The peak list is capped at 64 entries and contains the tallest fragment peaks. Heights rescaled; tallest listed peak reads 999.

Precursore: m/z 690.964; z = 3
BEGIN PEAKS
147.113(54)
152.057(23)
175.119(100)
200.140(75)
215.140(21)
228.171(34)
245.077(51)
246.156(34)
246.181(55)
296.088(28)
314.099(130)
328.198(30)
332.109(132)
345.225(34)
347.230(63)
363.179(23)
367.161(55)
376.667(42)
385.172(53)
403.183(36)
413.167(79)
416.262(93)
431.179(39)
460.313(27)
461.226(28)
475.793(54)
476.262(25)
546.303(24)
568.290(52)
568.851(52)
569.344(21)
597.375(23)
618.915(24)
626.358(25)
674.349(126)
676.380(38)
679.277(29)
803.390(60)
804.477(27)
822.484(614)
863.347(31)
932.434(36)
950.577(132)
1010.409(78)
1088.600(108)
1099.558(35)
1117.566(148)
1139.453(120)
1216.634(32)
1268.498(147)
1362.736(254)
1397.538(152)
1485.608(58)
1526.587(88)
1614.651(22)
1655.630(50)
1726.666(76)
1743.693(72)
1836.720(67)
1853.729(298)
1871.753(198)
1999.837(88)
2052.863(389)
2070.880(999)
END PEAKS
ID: AKQEEKEEEEEEEAVAR with a calcium ion in place of two protons (+37.947 Da) (unlocalised)
Match confidence: probable
Lower-ranked matches: none
Peak identities:
175.119 y1+
200.140 b2+
246.156 y2+
328.198 b3+
345.225 y3+
416.262 y4+
674.349 y6+
803.390 y7+
932.434 y8+
1010.409 b8+
1139.453 b9+
1268.498 b10+
1397.538 b11+
1485.608 y12+
1526.587 b12+
1614.651 y13+
1655.630 b13+
1726.666 b14+
1743.693 y14+
1853.729 y15-H2O+
1871.753 y15+
1999.837 y16+
2070.880 precursor+

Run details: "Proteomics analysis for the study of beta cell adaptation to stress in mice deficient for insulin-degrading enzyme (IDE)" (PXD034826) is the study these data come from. Organism(s): Mus musculus. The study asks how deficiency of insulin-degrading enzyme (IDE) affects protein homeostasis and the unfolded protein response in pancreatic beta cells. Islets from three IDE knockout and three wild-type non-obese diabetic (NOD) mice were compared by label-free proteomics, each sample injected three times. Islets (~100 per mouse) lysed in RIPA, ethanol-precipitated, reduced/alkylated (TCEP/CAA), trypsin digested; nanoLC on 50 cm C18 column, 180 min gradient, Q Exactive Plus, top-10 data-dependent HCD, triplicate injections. Recorded for this sample: strain: NOD; material: pancreatic islets. Cleavage enzyme: trypsin. Processing: isotope clusters collapsed and converted to charge 1; other peaks left as measured.